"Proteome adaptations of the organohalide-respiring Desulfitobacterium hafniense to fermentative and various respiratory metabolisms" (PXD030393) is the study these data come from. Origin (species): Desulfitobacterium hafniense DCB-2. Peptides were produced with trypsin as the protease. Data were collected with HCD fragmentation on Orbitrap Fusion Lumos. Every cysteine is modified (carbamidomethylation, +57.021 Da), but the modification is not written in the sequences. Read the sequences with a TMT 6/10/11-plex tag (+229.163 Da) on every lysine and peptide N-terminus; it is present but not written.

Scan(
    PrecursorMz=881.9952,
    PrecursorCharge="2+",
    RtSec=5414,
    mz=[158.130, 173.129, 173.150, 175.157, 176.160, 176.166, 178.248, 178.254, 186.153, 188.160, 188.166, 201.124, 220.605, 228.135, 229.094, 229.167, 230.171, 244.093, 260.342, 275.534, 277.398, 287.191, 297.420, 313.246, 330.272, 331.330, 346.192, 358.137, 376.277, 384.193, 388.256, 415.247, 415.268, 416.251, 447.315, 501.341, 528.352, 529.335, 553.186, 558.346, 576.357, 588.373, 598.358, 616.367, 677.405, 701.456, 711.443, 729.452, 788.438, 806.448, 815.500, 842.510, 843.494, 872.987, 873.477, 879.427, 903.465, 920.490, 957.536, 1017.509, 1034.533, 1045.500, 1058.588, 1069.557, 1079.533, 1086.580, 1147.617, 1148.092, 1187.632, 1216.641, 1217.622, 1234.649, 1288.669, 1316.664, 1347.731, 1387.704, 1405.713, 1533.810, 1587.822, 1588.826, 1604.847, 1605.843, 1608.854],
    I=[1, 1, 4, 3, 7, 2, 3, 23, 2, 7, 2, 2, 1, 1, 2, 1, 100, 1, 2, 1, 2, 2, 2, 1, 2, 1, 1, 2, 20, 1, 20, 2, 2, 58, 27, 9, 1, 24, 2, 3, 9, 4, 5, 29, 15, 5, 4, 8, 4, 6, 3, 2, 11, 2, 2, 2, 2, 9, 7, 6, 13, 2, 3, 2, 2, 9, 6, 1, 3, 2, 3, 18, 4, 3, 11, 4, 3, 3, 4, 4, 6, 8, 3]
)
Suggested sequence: WISLNNETEAK 99%
PTMs: only the fixed ones | Calculated monoisotopic mass: 1761.9667 Da | Matched intensity: 80% | Backbone bonds with an ion: 10 of 10 | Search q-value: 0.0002 | Protein match: Dihydropteroate synthase (Dhaf_0151, B8FZD6) | Observed mass: 1761.976 Da | Residues the ladder does not order: none
Explained peaks: 230.171 [tag ion], 416.251 [b1], 616.367 [b3], 447.315 [y2], 529.335 [b2], 388.256 [a1], 376.277 [y1], 1234.649 [y9], 677.405 [y4], 1034.533 [y7], 843.494 [b5], 1347.731 [y10], 920.490 [y6], 1086.580 [b7], 576.357 [y3], 501.341 [a2], 729.452 [b4], 957.536 [b6], 1147.617 [y8], 806.448 [y5], 1017.509 [y7-17], 598.358 [b3-18], 701.456 [a4], 788.438 [y5-18], 1288.669 [a9], 711.443 [b4-18], 1387.704 [b10], 588.373 [a3], 1187.632 [b8], 1316.664 [b9], 815.500 [a5], 558.346 [y3-18], 1058.588 [a7], 1217.622 [y9-17], 873.477 [precursor-17(2+)], 1216.641 [y9-18], 903.465 [y6-17], 229.094 [int. NN], 201.124 [int. IS], 872.987 [precursor-18(2+)], 1069.557 [b7-17], 358.137 [int. NNE], 244.093 [int. NE], 228.135 [int. LN], 173.129 [int. IS-28]